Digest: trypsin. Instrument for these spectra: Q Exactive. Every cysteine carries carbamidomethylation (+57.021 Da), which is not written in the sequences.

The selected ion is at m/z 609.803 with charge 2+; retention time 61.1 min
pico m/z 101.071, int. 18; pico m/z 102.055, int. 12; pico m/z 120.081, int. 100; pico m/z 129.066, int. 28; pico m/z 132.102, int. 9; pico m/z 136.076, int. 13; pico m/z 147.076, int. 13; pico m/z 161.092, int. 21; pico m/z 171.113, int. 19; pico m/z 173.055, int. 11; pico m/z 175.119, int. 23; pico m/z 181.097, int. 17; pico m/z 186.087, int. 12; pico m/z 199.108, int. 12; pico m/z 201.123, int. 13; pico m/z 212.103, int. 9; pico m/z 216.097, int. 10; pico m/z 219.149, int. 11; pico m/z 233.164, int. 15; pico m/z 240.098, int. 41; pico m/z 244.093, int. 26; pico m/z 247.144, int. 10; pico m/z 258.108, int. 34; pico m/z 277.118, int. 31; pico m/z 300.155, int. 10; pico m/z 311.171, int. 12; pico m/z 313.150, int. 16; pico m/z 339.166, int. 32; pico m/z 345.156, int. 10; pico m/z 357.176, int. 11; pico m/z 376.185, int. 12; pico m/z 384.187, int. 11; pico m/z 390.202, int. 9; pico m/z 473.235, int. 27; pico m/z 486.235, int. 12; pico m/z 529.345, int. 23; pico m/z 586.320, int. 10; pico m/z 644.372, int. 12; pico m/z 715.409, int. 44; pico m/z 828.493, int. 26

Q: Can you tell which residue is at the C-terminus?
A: Alanine (A)

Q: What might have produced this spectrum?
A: EQVFELPTGGAA
Match confidence: very strong, 99%

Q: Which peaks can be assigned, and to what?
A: 161.092: y2, 376.185: y5, 473.235: y6, 586.320: y7, 258.108: b2, 357.176: b3, 240.098: b2-H2O, 339.166: b3-H2O, 486.235: b4-H2O, 102.055: a1, 186.087: internal-GGA, 216.097: internal-TGG, 313.150: internal-PTGG, 384.187: internal-PTGGA, 390.202: internal-FEL, 101.071: imm. Q, 120.081: imm. F

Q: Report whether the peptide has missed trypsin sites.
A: None were missed.